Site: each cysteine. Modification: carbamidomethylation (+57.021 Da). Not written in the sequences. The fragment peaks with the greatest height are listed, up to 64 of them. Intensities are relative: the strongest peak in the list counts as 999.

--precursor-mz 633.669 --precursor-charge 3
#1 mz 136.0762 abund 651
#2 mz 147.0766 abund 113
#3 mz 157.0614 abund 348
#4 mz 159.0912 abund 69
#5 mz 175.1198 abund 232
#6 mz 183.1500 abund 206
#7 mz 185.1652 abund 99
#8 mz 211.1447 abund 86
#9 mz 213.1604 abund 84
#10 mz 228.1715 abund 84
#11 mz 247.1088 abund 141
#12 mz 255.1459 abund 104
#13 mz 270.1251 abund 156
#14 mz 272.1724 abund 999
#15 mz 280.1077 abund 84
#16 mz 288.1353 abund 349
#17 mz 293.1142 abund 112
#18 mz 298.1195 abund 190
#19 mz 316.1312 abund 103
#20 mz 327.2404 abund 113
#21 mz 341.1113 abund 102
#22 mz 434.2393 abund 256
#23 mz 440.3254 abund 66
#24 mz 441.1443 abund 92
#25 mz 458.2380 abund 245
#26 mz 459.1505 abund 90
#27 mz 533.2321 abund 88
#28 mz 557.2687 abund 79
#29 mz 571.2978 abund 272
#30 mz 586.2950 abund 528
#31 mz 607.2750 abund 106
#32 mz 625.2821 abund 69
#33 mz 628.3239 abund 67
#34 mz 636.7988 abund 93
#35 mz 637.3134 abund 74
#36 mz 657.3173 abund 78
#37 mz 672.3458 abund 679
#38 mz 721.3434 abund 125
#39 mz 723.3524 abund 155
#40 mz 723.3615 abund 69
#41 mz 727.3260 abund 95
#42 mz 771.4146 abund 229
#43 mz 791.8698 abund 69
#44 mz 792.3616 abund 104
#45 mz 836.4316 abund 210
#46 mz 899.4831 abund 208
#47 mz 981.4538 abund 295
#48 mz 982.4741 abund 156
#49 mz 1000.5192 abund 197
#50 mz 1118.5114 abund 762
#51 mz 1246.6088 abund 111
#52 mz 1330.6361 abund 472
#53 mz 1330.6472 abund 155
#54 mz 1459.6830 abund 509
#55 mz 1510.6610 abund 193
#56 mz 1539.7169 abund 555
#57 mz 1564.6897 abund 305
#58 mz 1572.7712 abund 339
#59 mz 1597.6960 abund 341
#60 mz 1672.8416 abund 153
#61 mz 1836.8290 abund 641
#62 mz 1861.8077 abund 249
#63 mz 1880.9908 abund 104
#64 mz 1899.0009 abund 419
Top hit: KVVIEGGSETQVTHTTGR
How sure: near certain
Not ruled out: none in contention
Modified residues: none
Monoisotopic mass: 1897.9858 Da
Share of listed intensity explained: 29%
From protein: Stationary-phase-induced ribosome-associated protein (sra, A0A7H8UGT4)
Neutral mass: 1897.985 Da
Peak annotations:
m/z 175.12: y1
m/z 211.14: b2-NH3
m/z 228.17: b2
m/z 327.24: b3
m/z 434.24: y4
m/z 440.33: b4
m/z 571.30: y5
m/z 637.31: y12(2+)
m/z 657.32: y13-NH3(2+)
m/z 672.35: y6
m/z 721.34: y14-H2O(2+)
m/z 771.41: y7
m/z 899.48: b9
m/z 1330.64: y13
m/z 1459.68: y14
m/z 1572.77: y15
m/z 1899.00: precursor

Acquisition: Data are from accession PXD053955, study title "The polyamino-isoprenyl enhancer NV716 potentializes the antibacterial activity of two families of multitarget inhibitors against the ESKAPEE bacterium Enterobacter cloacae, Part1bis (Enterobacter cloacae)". Organism(s): Enterobacter cloacae. Sample conditions: strain: ATCC 23355; material: cell lysate; extract: streptavidin enrichment of click-labelled proteins. Protease: trypsin. Measurements were performed with Q Exactive Plus as the instrument. The peak lists were processed by MaxQuant, which moves fragments of known charge to their 1+ m/z.